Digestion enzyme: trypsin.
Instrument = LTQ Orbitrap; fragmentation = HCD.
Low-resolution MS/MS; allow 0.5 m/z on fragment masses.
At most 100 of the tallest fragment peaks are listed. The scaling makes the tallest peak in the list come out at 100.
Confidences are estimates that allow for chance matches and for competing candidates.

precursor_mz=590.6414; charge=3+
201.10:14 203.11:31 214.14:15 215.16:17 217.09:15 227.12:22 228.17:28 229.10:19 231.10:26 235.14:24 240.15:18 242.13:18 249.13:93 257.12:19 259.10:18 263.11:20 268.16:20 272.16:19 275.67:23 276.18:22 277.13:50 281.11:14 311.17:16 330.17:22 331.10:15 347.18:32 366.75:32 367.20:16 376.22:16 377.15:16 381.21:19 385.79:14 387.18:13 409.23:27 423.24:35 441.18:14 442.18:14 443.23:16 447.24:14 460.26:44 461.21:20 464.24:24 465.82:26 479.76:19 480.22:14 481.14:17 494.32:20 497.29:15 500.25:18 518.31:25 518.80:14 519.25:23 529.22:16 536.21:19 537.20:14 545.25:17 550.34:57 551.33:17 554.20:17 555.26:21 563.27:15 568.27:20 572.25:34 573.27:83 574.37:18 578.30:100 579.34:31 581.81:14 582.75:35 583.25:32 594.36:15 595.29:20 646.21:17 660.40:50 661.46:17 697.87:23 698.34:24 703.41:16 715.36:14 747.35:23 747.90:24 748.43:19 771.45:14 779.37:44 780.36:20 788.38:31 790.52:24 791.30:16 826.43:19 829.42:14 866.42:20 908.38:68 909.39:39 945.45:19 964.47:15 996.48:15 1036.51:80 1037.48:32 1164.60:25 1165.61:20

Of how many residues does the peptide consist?
The peptide has 14 residues.

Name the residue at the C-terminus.
That is arginine (R).

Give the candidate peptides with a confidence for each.
* LYVMVKKEWESMAR (confident)

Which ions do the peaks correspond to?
{"228.17": "y2-H2O", "249.13": "a2", "259.10": "b2-H2O", "277.13": "b2", "376.22": "b3", "377.15": "y3", "464.24": "y4", "518.80": "y8(2+)", "582.75": "y9(2+)", "747.35": "y12(2+)", "779.37": "y6", "780.36": "y6 isotope", "908.38": "y7", "909.39": "y7 isotope", "1036.51": "y8", "1037.48": "y8 isotope", "1164.60": "y9", "1165.61": "y9 isotope"}